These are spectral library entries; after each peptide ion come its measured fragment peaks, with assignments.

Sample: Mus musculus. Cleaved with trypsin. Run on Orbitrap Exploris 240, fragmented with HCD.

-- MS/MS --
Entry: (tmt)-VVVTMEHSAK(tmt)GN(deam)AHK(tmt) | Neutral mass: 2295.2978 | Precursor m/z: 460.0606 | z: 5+
mass/charge  norm. int.  Annotation
110.070  1.00  imm H
376.270  0.57  y1
428.300  0.49  b2
527.367  0.46  b3
230.166  0.36  whole tag
228.105  0.35
257.167  0.30  y2++
636.368  0.29  y8++
688.374  0.27
329.234  0.25  b1
628.412  0.24  b4
592.853  0.21  y7++
601.341  0.20  AK(tmt)GN(deam) internal
888.497  0.19  b6
424.580  0.18  y8+++
248.176  0.15
513.328  0.15  y2
467.133  0.15
825.436  0.14
292.685  0.14  y3++
160.476  0.14
470.601  0.14  y9+++ iso1
470.265  0.14  y9+++
418.914  0.14
164.945  0.14
501.276  0.13
595.074  0.13
2025.966  0.13
1548.227  0.12
578.972  0.12
1271.302  0.12
1874.851  0.12
2026.225  0.12
143.209  0.12
1003.032  0.12
369.276  0.12
324.269  0.12
468.314  0.12
310.698  0.12
960.212  0.11
584.362  0.11  y3
230.011  0.11
153.211  0.11
149.345  0.11
675.021  0.11
245.932  0.11
148.221  0.11
432.858  0.10
227.361  0.10
122.118  0.10
165.997  0.10
Estimated probability: 0.98

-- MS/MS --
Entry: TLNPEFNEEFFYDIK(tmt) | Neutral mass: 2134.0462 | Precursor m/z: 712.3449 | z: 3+
mass/charge  norm. int.  Annotation
120.079  1.00  imm F
489.352  0.40  y2
604.377  0.39  y3
376.270  0.38  y1
136.074  0.34  imm Y
767.437  0.23  y4
187.141  0.22  a2
230.167  0.11  whole tag
227.099  0.10  PE internal
215.136  0.09  b2
617.247  0.08  PEFNE internal
914.502  0.07  y5
488.206  0.06  NPEF internal
374.165  0.05  PEF internal
746.286  0.05  PEFNEE internal
283.140  0.05  FY-CO internal
212.100  0.04  NP internal
329.177  0.04  b3
341.140  0.04  NPE internal
267.145  0.04  FF-CO internal
279.093  0.04  YD internal
199.105  0.04  PE-CO internal
244.089  0.03  NE internal
373.128  0.03  NEE internal
426.159  0.03  FYD internal
520.195  0.03  EFNE internal
251.099  0.02  YD-CO internal
731.286  0.02
1061.567  0.02  y6
729.260  0.02
391.155  0.02  EFN internal
262.115  0.02  FN internal
471.179  0.02
324.114  0.02
945.413  0.02  b8
589.252  0.02
860.326  0.02
119.047  0.02
201.120  0.02
799.348  0.02  b7-NH3
259.089  0.02  EE internal
555.269  0.02  b5
249.119  0.02  EF-CO internal
195.073  0.02
702.334  0.02  b6
228.131  0.01  LN internal
728.276  0.01
586.367  0.01  y3-H2O
600.218  0.01
295.139  0.01  FF internal
503.167  0.01
277.114  0.01  EF internal
928.390  0.01  b8-NH3
460.212  0.01
231.109  0.01
749.427  0.01  y4-H2O
1074.457  0.01  b9
331.249  0.01
502.186  0.01
311.134  0.01  FY internal
443.185  0.01
538.242  0.01  b5-NH3
718.292  0.01
233.088  0.01
Estimated probability: 0.99

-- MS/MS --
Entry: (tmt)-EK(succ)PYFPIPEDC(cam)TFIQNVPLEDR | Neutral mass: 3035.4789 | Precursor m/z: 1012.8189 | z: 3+
mass/charge  norm. int.  Annotation
629.315  1.00  y5
994.491  0.92  b5
587.315  0.90  b2
847.425  0.78  b4
230.166  0.47  whole tag
342.124  0.47  PED internal
1204.623  0.46  b7
120.079  0.46  imm F
175.116  0.43  y1
966.496  0.40  a5
970.478  0.35  y8
842.422  0.29  y7
1083.561  0.27  y9
183.147  0.27
110.070  0.26
290.141  0.23  y2
819.430  0.23  a4
878.396  0.23
228.107  0.22
1091.544  0.21  b6
410.219  0.19
728.381  0.18  y6
1230.625  0.18  y10
678.321  0.18
359.207  0.17  b1
199.104  0.17  PE-CO internal
1833.818  0.17  y15 iso1
248.177  0.17
494.180  0.16
1007.440  0.16
159.089  0.15
559.320  0.15  a2
342.687  0.15  b3++
227.099  0.15  PE internal
612.289  0.15  y5-NH3
1176.631  0.15  a7
585.189  0.14
1312.727  0.14
834.993  0.13
1832.817  0.13  y15
749.357  0.12
953.453  0.12  y8-NH3
750.264  0.12  PEDC(cam)TF internal
1491.704  0.11  y12
894.473  0.11
376.270  0.10
732.253  0.10
136.074  0.10  imm Y
294.162  0.10  b2++
401.214  0.10
547.336  0.10
1331.674  0.09  y11
376.233  0.09
684.360  0.09  b3
474.157  0.09
233.125  0.09
487.301  0.09
214.068  0.09
952.466  0.09  y8-H2O
976.481  0.08  b5-H2O
1135.493  0.08
502.153  0.08  PEDC(cam) internal
1311.722  0.08
116.069  0.08
Estimated probability: 0.90

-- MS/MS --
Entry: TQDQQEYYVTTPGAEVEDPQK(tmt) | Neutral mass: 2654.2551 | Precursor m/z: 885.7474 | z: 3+
mass/charge  norm. int.  Annotation
601.378  1.00  y3
376.270  0.22  y1
136.074  0.21  imm Y
355.156  0.19  PGAE internal
230.167  0.17  whole tag
845.443  0.15  y5
226.115  0.15  PQ internal
716.402  0.15  y4
155.079  0.11  PG internal
504.326  0.10  y2
944.509  0.07  y6
301.192  0.07  y3++
230.110  0.07  b2
327.161  0.07  TPGA internal
893.351  0.07  b7
698.287  0.06
730.289  0.06  b6
258.105  0.06  QE internal
454.222  0.05  PGAEV internal
244.089  0.05  QD internal
119.080  0.05
426.229  0.05
185.089  0.04
372.146  0.04  QDQ internal
248.177  0.04
875.341  0.04  b7-H2O
1298.659  0.04  y10
309.151  0.04
240.094  0.04  QE-H2O internal
345.135  0.04  b3
110.070  0.04
327.127  0.03  b3-H2O
601.247  0.03  b5
355.119  0.03
183.110  0.03  VT-H2O internal
650.335  0.03
501.186  0.03  DQQE internal
473.191  0.03  b4
600.375  0.03
456.168  0.03  b4-NH3
421.165  0.03  QEY internal
195.073  0.03
1201.609  0.03  y9
201.120  0.03  VT internal
138.053  0.03
1073.549  0.03  y7
583.263  0.03  PGAEVE internal
341.141  0.03  DPQ internal
487.301  0.03  y2-NH3
198.120  0.03  PQ-CO internal
175.116  0.02
228.106  0.02
664.246  0.02
299.134  0.02
369.135  0.02
257.120  0.02  QQ internal
483.177  0.02
229.114  0.02  EV internal
612.215  0.02
201.084  0.02  AE internal
713.260  0.02  b6-NH3
584.224  0.02  b5-NH3
466.150  0.02
227.063  0.02
Estimated probability: 0.99

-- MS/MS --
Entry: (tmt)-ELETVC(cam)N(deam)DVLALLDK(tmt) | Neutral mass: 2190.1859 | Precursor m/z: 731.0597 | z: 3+
mass/charge  norm. int.  Annotation
801.441  1.00  b5
376.270  0.95  y1
604.377  0.84  y3
491.294  0.82  y2
702.375  0.70  b4
1191.518  0.70  b8
230.166  0.60  whole tag
391.086  0.58  C(cam)N(deam)D internal
788.494  0.44  y5
717.458  0.44  y4
601.329  0.42  b3
783.430  0.28  b5-H2O
684.365  0.28  b4-H2O
133.041  0.26  imm C(cam)
120.079  0.22
961.471  0.21  b6
1290.586  0.19  b9
773.450  0.17  a5
919.454  0.16
901.577  0.15  y6
228.100  0.14
490.152  0.14  VC(cam)N(deam)D internal
136.074  0.13
1061.529  0.13
559.331  0.12
359.207  0.12  b1
472.289  0.12  b2
199.177  0.10
185.125  0.10  LA internal
600.345  0.10
674.356  0.10
157.131  0.09  LA-CO internal
990.492  0.09
473.321  0.08
495.749  0.07
248.177  0.07
185.053  0.07
392.220  0.07
1076.494  0.06  b7
401.225  0.06
757.416  0.06
933.477  0.06  a6
201.120  0.06  TV internal
573.338  0.06  a3
110.070  0.05
228.110  0.05
477.316  0.05
904.461  0.05
183.146  0.05
373.075  0.05
167.079  0.05
445.289  0.05
462.157  0.05
213.156  0.05  VL internal
1175.618  0.05
755.435  0.05
658.347  0.04
330.265  0.04
375.269  0.04
460.231  0.04
800.442  0.04
328.249  0.04
505.312  0.04
700.401  0.04
Estimated probability: 0.99